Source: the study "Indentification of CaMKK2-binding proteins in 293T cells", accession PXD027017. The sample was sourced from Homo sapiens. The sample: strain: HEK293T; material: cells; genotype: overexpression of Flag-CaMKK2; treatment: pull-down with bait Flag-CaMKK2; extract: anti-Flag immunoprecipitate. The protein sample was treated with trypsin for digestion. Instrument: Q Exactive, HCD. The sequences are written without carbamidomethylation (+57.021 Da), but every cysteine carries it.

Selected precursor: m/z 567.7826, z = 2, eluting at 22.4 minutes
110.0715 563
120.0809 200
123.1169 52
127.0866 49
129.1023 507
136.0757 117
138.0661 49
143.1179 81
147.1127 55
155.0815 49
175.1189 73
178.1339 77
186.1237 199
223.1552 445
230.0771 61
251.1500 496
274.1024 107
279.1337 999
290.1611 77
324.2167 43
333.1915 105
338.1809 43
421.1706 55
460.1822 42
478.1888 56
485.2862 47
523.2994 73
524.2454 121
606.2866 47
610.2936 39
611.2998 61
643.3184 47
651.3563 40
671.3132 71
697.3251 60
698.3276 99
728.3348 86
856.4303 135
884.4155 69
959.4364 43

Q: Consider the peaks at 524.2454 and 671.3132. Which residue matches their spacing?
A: Peak-to-peak difference 147.0678; matches phenylalanine (F), residue mass 147.0684.

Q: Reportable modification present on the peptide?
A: No reportable modification.

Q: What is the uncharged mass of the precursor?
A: With 1.00728 as the proton mass, (m/z − 1.00728) × 2 = 1133.551 Da.

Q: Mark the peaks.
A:
279.1337  y2
110.0715  immonium H
251.1500  b2
223.1552  a2
120.0809  immonium F
186.1237  int GK
856.4303  b8
524.2454  b5
136.0757  immonium Y
274.1024  int SGE
333.1915  int FGK
728.3348  b7
671.3132  b6
884.4155  y8
421.1706  int SGEF
643.3184  a6
338.1809  b3

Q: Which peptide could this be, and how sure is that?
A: HLSGEFGKPY (prob. 0.99)

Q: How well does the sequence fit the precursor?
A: +0.1 ppm, based on a calculated m/z of 567.7826.

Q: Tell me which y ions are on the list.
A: y2 and y8.

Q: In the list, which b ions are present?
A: b2, b3, b5, b6, b7 and b8.

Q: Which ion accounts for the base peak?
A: What appears at m/z 279.1337 is y2, namely the last 2 residues (PY), charge 1+.